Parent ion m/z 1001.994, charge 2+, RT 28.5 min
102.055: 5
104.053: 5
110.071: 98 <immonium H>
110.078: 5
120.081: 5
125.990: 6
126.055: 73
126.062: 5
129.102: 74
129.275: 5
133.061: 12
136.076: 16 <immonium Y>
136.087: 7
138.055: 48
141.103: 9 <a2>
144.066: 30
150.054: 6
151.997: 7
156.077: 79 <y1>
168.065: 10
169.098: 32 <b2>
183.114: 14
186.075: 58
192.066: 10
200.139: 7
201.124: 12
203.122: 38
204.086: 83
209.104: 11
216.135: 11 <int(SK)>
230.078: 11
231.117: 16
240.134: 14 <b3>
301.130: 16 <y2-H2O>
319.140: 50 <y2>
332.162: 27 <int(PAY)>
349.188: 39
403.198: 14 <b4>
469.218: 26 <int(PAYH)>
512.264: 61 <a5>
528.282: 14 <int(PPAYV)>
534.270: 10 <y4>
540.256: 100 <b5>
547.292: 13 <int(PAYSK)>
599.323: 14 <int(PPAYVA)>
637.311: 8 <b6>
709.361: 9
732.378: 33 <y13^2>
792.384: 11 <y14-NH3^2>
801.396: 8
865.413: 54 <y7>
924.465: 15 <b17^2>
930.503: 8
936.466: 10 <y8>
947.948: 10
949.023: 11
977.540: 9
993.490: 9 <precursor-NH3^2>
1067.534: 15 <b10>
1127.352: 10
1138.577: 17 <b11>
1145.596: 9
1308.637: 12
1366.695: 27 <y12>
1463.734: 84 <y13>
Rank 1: APAYHPPAYVAPAYSKYH (high, 99%)
Chemical formula: C97H131N23O24 | Monoisotopic mass: 2001.9737 Da | Explained intensity: 56% | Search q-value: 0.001 | Protein match: Uncharacterized protein LOC103515362 (LOC103515362, A0A1S3DBS1) | Taxon: Diaphorina citri | Measured neutral mass: 2001.973 Da | Stretches of unproven order: A1-P2, P7-V10, P12-Y14, S15-K16

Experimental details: Species sampled: Diaphorina citri. The study develops methods to extract endogenous peptides from the Asian citrus psyllid, the insect vector of the bacteria causing Huanglongbing, and describes its native peptidome with a focus on candidate neuropeptides. Phenol, chloroform/methanol and TCA/acetone extraction methods were compared. Undigested sample; no protease applied. The instrument in this experiment was Orbitrap Fusion Lumos.